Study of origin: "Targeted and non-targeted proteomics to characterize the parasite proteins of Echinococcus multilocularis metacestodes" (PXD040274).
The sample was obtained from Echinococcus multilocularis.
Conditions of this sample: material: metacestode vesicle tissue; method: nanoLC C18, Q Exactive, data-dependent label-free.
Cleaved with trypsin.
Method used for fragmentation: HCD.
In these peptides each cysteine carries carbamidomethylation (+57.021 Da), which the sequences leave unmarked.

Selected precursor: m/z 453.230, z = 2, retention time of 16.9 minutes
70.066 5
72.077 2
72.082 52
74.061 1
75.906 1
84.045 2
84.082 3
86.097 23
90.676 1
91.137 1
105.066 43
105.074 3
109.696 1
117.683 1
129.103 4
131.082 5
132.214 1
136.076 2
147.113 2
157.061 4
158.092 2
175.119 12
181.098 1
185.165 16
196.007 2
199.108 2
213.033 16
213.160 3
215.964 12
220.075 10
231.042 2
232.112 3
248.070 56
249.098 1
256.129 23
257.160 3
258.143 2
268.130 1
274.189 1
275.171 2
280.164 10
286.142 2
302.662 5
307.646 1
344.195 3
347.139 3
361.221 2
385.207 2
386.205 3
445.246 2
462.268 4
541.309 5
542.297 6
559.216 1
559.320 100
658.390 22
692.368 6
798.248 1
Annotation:
imm. P 70.07
imm. V 72.08
imm. T 74.06
y1-NH3 158.09
y1 175.12
PT-H2O internal 181.10
PT internal 199.11
a2 220.08
b2 248.07
y2-NH3 257.16
PTS-H2O internal 268.13
y2 274.19
y5^2 280.16
PTS internal 286.14
y3-NH3 344.20
b3 347.14
y3 361.22
VPTS internal 385.21
y4-NH3 445.25
y4 462.27
y5-H2O 541.31
y5-NH3 542.30
y5 559.32
y6 658.39
Peptide: SCVPTSVR
Probability correct: 99%
Could also be: none close
Modified residues: only the fixed ones | Chemical formula: C36H64N12O13S | Calculated mass: 904.4437 Da | Explained intensity: 61% | Backbone bonds with an ion: 6 of 7 | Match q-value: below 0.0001 | Source protein: thioredoxin-disulfide reductase (NADPH) (EmuJ_000222300, A0A087W1F1) | Position in protein: 309-316 | Organism: Echinococcus multilocularis | Observed mass: 904.445 Da | Stretches of unproven order: S1-C2